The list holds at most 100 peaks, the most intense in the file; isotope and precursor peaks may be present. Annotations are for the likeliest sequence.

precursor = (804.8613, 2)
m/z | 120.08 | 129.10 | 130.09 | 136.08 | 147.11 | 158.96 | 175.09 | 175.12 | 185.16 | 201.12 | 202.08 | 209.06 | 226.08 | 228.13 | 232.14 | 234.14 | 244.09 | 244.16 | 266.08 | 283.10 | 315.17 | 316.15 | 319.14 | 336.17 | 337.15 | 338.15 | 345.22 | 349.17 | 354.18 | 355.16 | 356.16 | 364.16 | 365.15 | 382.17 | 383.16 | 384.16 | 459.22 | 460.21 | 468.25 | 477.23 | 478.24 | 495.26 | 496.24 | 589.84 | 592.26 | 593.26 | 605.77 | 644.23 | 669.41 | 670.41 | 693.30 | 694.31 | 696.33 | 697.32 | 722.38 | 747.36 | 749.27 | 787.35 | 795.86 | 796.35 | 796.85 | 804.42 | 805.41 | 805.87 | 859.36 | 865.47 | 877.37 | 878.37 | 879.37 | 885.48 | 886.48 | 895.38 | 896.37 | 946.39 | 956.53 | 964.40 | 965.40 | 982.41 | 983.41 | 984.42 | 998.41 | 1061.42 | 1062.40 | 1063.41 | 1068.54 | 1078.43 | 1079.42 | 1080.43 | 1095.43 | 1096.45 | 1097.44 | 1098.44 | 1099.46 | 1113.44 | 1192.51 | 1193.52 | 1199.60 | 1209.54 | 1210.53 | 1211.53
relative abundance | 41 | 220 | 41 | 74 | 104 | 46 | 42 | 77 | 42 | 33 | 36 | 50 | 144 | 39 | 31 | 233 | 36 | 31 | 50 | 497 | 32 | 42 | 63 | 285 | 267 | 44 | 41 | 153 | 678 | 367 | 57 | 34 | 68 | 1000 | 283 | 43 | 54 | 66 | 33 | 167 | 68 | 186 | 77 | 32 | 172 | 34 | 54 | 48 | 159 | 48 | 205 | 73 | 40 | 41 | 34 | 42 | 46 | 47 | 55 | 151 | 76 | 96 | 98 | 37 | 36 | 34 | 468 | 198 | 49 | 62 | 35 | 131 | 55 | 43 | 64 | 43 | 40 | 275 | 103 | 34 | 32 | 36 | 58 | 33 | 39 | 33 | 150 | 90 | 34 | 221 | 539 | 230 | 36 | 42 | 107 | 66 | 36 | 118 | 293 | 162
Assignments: 175.12 = y1 | 232.14 = y2 | 345.22 = y3 | 669.41 = y6 | 670.41 = y6 isotope | 795.86 = precursor-H2O++ | 796.35 = precursor-NH3++ | 796.85 = precursor-NH3++ isotope | 885.48 = y8 | 956.53 = y9 | 1199.60 = y11
Proposed sequence: C(+45.99)LM(+15.99)DQATDPNILGR
Estimated confidence: high, 90%
Alternative assignments: -
Modified residues: methylthio (MMTS) blocking on C1 and oxidation on M3; Formula: C64H109N19O23S3; Theoretical neutral mass: 1607.7106 Da; Precursor mass error: -1.6 ppm; Backbone bonds with an ion: 7 of 13; From protein: DNA-dependent protein kinase catalytic subunit (PRKDC, P78527); Position in protein: 4106-4119; Organism: Homo sapiens; Precursor neutral mass: 1607.708 Da; Order not fixed by the main ion series: C1-M3, D4-Q5, T7-D8, P9-I11

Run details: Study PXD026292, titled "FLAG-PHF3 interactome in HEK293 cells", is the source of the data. Taxon: Homo sapiens. Conditions of this sample: strain: HEK293T; material: cells (anti-FLAG immunoprecipitate); treatment: empty vector control; time: 48 h after transfection; extract: glycine eluate, trypsin digest. Enzyme: trypsin. Setup: Q Exactive, HCD.